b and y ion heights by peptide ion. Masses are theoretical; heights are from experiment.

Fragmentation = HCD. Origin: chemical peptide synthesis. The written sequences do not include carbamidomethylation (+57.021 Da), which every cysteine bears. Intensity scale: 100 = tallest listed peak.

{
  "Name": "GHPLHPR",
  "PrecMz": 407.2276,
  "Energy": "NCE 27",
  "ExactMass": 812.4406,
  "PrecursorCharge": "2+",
  "peaks": [[175.119, 1, "y1"], [195.088, 58, "b2"], [272.172, 4, "y2"], [292.140, 1, "b3"], [310.187, 6, "y5++"], [378.717, 1, "y6++"], [405.224, 1, "b4"], [409.231, 4, "y3"], [522.315, 3, "y4"], [542.283, 1, "b5"], [619.367, 100, "y5"]]
}

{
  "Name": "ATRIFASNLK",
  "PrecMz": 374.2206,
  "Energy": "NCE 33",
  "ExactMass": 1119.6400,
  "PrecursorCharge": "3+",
  "peaks": [[147.113, 62, "y1"], [165.100, 4, "b3++"], [173.092, 6, "b2"], [260.197, 47, "y2"], [329.193, 100, "b3"], [374.240, 21, "y3"], [442.277, 38, "b4"], [461.272, 56, "y4"], [474.785, 11, "y8++"], [525.309, 30, "y9++"], [532.309, 60, "y5"], [589.346, 36, "b5"], [660.383, 5, "b6"], [679.377, 11, "y6"], [747.415, 4, "b7"]]
}

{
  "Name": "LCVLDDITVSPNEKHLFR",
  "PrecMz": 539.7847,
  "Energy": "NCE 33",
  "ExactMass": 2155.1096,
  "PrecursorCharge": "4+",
  "peaks": [[175.119, 19, "y1"], [274.122, 21, "b2"], [322.187, 6, "y2"], [347.526, 6, "y8+++"], [373.190, 25, "b3"], [472.259, 10, "y7++"], [486.274, 6, "b4"], [520.785, 79, "y8++"], [564.301, 100, "y9++"], [572.330, 18, "y4"], [601.301, 6, "b5"], [613.836, 24, "y10++"], [664.359, 52, "y11++"], [700.425, 8, "y5"], [716.328, 27, "b6"], [829.468, 6, "y6"], [892.471, 6, "y15++"], [943.511, 11, "y7"], [1040.564, 14, "y8"], [1127.596, 10, "y9"]]
}

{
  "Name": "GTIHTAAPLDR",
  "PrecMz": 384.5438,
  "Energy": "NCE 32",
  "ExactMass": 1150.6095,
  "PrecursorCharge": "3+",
  "peaks": [[159.076, 6, "b2"], [175.119, 47, "y1"], [250.645, 74, "y4++"], [290.146, 27, "y2"], [403.230, 61, "y3"], [409.219, 9, "b4"], [440.735, 4, "y8++"], [500.283, 100, "y4"], [510.267, 10, "b5"], [571.320, 11, "y5"], [581.304, 16, "b6"], [642.357, 5, "y6"], [652.341, 13, "b7"], [743.405, 12, "y7"]]
}

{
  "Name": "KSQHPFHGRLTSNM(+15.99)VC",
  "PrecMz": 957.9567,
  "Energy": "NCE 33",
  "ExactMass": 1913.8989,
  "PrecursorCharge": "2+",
  "peaks": [[179.048, 16, "y1"], [216.134, 2, "b2"], [278.117, 7, "y2"], [344.193, 9, "b3"], [425.152, 4, "y3"], [481.252, 100, "b4"], [578.305, 3, "b5"], [688.863, 3, "b12++"], [717.834, 4, "y12++"], [725.373, 7, "b6"], [745.884, 23, "b13++"], [786.364, 4, "y13++"], [819.402, 20, "b14++"], [862.432, 15, "b7"], [868.936, 7, "b15++"], [893.909, 6, "y15++"], [1053.482, 12, "y9"], [1075.554, 4, "b9"], [1190.541, 9, "y10"], [1289.686, 3, "b11"], [1337.609, 5, "y11"], [1434.662, 46, "y12"], [1490.761, 3, "b13"], [1571.721, 4, "y13"]]
}

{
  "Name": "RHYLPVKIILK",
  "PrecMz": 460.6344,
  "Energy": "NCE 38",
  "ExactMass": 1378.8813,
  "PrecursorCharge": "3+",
  "peaks": [[147.113, 41, "y1"], [147.587, 7, "b2++"], [229.119, 24, "b3++"], [260.197, 27, "y2"], [285.661, 9, "b4++"], [294.167, 76, "b2"], [334.187, 5, "b5++"], [373.281, 16, "y3"], [405.794, 8, "y7++"], [447.769, 3, "b7++"], [457.231, 100, "b3"], [486.365, 16, "y4"], [504.311, 11, "b8++"], [560.853, 3, "b9++"], [570.315, 76, "b4"], [614.460, 18, "y5"], [667.367, 3, "b5"], [713.528, 10, "y6"], [766.436, 33, "b6"], [810.581, 13, "y7"], [894.531, 12, "b7"], [1007.615, 2, "b8"]]
}

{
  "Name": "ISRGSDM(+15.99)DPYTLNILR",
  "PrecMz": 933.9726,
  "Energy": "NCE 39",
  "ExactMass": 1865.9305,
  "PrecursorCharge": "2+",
  "peaks": [[175.119, 30, "y1"], [201.123, 3, "b2"], [288.203, 4, "y2"], [357.224, 8, "b3"], [401.287, 3, "y3"], [488.214, 2, "b9++"], [616.305, 38, "b6"], [628.414, 8, "y5"], [729.462, 3, "y6"], [733.833, 2, "b13++"], [878.367, 9, "b8"], [892.525, 4, "y7"], [989.578, 100, "y8"], [1104.605, 6, "y9"]]
}

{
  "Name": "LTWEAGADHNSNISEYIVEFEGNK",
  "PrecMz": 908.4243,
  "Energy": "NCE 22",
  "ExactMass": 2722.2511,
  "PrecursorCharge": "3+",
  "peaks": [[215.139, 13, "b2"], [318.177, 19, "y3"], [447.220, 11, "y4"], [530.261, 8, "b4"], [549.777, 10, "y9++"], [594.288, 36, "y5"], [648.784, 35, "b12++"], [705.326, 45, "b13++"], [723.331, 52, "y6"], [748.842, 18, "b14++"], [813.363, 45, "b15++"], [822.399, 100, "y7"], [871.915, 7, "y15++"], [894.895, 79, "b16++"], [935.483, 56, "y8"], [951.437, 34, "b17++"], [1000.971, 18, "b18++"], [1033.477, 12, "y18++"], [1061.987, 30, "y19++"], [1065.492, 20, "b19++"], [1095.485, 7, "b10"], [1097.506, 39, "y20++"], [1098.547, 67, "y9"], [1162.027, 16, "y21++"], [1182.517, 7, "b11"], [1203.548, 11, "b21++"], [1227.589, 19, "y10"], [1255.067, 47, "y22++"], [1289.080, 7, "b23++"], [1296.560, 15, "b12"], [1305.591, 8, "y23++"], [1314.621, 48, "y11"], [1409.644, 13, "b13"], [1496.676, 6, "b14"], [1625.719, 8, "b15"]]
}

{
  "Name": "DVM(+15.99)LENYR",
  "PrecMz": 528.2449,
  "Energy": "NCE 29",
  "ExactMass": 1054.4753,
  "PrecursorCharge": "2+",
  "peaks": [[175.119, 23, "y1"], [215.103, 31, "b2"], [338.182, 12, "y2"], [362.138, 40, "b3"], [421.197, 64, "y6++"], [452.225, 25, "y3"], [581.268, 64, "y4"], [694.352, 100, "y5"], [841.387, 66, "y6"]]
}